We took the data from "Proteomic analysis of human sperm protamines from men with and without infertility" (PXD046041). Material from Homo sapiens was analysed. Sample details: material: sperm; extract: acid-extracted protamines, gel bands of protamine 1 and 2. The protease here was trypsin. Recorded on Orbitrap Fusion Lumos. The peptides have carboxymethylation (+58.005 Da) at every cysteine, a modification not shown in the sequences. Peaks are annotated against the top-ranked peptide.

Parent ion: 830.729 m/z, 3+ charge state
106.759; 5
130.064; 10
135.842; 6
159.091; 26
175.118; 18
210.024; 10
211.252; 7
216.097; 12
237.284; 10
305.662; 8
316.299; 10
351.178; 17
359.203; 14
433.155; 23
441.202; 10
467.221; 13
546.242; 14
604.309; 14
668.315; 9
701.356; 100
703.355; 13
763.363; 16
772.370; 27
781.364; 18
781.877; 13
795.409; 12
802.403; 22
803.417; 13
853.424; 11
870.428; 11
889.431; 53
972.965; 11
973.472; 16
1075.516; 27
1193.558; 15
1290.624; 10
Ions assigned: 175.12 [y1], 359.20 [y3], 604.31 [y6], 701.36 [y7], 351.18 [y7²⁺], 802.40 [y8], 889.43 [y9], 1075.52 [y10], 1290.62 [y12], 972.97 [y19²⁺], 433.16 [b4], 546.24 [b5], 1193.56 [y23-NH3²⁺], 216.10 [int(SQ)], 159.09 [imm. W], 973.47 [y19²⁺ M+1]
Best candidate: STEDLPGSQATLSQWSTPGSTPSR
Confidence: 90%
Cleavages seen: 10 of 23
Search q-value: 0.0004
Organism: Homo sapiens
Measured neutral mass: 2489.165 Da
Order taken from the database: S1-D4, P6-L12, S13-Q14, G19-T21, P22-S23